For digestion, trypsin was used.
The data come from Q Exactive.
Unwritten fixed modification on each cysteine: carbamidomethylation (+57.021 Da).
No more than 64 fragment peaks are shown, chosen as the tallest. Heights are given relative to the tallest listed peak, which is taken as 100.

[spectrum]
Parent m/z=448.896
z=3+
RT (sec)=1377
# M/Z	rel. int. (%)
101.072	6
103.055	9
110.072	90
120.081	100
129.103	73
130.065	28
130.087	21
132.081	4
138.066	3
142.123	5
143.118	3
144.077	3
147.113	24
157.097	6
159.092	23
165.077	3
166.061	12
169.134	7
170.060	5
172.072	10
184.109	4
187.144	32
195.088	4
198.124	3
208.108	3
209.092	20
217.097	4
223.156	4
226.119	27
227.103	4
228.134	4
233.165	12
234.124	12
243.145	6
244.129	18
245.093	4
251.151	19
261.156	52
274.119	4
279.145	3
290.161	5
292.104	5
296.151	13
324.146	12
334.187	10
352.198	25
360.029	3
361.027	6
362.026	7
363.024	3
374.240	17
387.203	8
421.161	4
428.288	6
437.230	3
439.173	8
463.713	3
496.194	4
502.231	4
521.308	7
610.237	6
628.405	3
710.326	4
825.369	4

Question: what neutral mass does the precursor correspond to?
1343.666 Da. Working: subtract the proton mass 1.00728 from the m/z, then multiply by 3.

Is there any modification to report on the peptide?
No, nothing to report.

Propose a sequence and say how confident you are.
TIHWDGNFINK
Reliability: almost certain, 99%

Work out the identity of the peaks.
m/z 110.07: H immonium
m/z 120.08: F immonium
m/z 129.10: y1-H2O+
m/z 130.09: y1-NH3+
m/z 144.08: internal GN-CO
m/z 147.11: y1+
m/z 159.09: W immonium
m/z 172.07: internal GN
m/z 187.14: a2+
m/z 223.16: internal IH-CO
m/z 228.13: internal IN
m/z 243.15: y2-H2O+
m/z 244.13: y2-NH3+
m/z 251.15: internal IH
m/z 261.16: y2+
m/z 296.15: internal HW-CO
m/z 324.15: internal HW
m/z 334.19: b3-H2O+
m/z 352.20: b3+
m/z 374.24: y3+
m/z 437.23: internal IHW
m/z 439.17: internal HWD
m/z 496.19: internal HWDG
m/z 521.31: y4+
m/z 710.33: b6+

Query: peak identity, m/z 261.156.
mz=261.156; ion=y2+; description=the last 2 residues (NK), charge 1+

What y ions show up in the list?
y1, y2, y3 and y4.

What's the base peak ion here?
The identity of the m/z 120.081 peak is F immonium: the immonium ion of phenylalanine.